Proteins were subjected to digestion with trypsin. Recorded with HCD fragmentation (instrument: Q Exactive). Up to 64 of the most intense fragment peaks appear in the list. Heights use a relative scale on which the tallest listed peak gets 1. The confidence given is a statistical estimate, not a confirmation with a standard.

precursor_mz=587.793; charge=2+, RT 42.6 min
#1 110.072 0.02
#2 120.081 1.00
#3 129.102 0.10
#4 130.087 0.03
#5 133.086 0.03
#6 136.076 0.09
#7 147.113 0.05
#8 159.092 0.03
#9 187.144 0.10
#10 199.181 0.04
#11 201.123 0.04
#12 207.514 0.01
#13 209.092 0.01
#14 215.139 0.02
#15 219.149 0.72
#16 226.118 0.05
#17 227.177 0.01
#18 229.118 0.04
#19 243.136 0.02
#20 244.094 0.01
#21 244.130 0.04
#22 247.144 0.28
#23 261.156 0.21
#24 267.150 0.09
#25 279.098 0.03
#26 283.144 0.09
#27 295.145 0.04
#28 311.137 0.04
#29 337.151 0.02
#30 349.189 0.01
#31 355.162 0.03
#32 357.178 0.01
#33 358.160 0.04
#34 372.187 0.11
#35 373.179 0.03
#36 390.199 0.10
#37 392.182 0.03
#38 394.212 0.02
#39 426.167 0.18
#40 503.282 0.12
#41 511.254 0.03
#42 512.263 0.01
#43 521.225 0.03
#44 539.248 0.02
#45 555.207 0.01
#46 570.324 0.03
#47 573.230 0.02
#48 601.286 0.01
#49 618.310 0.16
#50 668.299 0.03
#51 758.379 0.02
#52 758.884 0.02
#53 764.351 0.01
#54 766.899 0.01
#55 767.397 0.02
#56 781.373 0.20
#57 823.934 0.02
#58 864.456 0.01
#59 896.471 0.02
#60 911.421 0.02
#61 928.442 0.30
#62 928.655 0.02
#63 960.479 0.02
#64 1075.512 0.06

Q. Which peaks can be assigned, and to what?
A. 147.113: y1 +K; 261.156: y2 +N; 390.199: y3 +E; 503.282: y4 +I; 618.310: y5 +D; 781.373: y6 +Y; 928.442: y7 +F; 1075.512: y8 +F; 247.144: b2 +VF; 394.212: b3 +F; 129.102: y1-H2O; 130.087: y1-NH3; 244.130: y2-NH3; 372.187: y3-H2O; 601.286: y5-NH3; 764.351: y6-NH3; 911.421: y7-NH3; 219.149: a2; 201.123: DI-CO internal; 215.139: IE-CO internal; 229.118: DI internal; 243.136: IE internal; 244.094: EN internal; 267.150: FF-CO internal; 279.098: YD internal; 283.144: FY-CO internal; 295.145: FF internal; 311.137: FY internal; 357.178: IEN internal; 358.160: DIE internal; 392.182: YDI internal; 426.167: FYD internal; 521.225: YDIE internal; 539.248: FYDI internal; 120.081: Imm-F; 136.076: Imm-Y

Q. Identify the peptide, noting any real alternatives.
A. VFFYDIENK
Certainty: 99%